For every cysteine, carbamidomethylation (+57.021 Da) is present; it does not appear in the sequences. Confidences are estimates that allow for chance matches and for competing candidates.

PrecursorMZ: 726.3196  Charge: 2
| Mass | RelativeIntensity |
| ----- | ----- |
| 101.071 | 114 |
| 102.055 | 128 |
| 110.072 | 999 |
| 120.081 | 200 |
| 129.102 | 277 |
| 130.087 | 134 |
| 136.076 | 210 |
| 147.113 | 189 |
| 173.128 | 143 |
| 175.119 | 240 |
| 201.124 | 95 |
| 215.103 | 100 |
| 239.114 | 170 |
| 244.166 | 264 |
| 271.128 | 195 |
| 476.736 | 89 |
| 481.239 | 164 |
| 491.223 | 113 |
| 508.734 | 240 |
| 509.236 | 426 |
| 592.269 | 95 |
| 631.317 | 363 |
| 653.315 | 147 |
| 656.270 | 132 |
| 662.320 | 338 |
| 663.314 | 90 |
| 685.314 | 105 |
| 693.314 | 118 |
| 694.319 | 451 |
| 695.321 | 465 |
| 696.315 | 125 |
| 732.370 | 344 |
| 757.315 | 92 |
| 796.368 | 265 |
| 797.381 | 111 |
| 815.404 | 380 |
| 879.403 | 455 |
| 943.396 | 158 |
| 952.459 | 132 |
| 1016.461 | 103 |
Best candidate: [Formyl]-ELTHM[Oxidation]EYDLEK, probability 0.30 or none of these, probability 0.70
Observed mass: 1450.625 Da
Annotated peaks:
imm H: 110.072
y7-CH4SO: 879.403
p-CH4SO++: 694.319
b4: 509.236
y1-H2O: 129.102
y6: 796.368
imm Y: 136.076
b2: 271.128
y1: 147.113
a4: 481.239
y7: 943.396
y1-NH3: 130.087
b5: 656.270
imm E: 102.055
b4-H2O: 491.223
y8-CH4SO: 1016.461
b5-CH4SO: 592.269

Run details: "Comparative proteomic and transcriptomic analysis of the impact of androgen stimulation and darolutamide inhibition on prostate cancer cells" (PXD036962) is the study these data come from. The sample was prepared from Homo sapiens. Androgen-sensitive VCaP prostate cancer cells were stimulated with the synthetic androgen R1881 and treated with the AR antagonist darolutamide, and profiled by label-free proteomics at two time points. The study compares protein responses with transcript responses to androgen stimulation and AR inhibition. Conditions of this sample: strain: VCaP; material: prostate cancer cell line. Proteolysis was carried out with trypsin. Acquisition details: instrument Q Exactive Plus, fragmentation HCD.